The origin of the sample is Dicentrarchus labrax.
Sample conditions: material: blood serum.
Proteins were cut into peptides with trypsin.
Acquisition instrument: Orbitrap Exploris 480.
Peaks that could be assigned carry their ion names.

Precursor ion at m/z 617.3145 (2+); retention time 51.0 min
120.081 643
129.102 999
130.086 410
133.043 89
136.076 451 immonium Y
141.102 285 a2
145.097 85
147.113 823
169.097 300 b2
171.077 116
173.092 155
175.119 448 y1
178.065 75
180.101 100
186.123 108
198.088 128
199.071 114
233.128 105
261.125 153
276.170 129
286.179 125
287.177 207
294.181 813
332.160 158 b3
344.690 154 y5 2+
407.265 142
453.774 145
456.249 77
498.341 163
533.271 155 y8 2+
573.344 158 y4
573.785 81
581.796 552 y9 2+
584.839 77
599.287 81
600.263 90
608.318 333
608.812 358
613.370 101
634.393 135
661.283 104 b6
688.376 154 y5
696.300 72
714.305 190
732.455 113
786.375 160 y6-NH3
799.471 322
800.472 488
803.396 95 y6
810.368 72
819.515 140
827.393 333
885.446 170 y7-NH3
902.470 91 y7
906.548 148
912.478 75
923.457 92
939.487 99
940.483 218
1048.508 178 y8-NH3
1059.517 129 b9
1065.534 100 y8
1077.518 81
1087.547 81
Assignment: APYVDDLRER (secure)
Mods: none; Precursor mass error: -0.4 ppm; Cleavages seen: 7 of 9; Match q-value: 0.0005; Protein: Apolipoprotein A-IV (A0A8C4DD04); Termini: one end was not made by the enzyme; Stretches of unproven order: L7-E9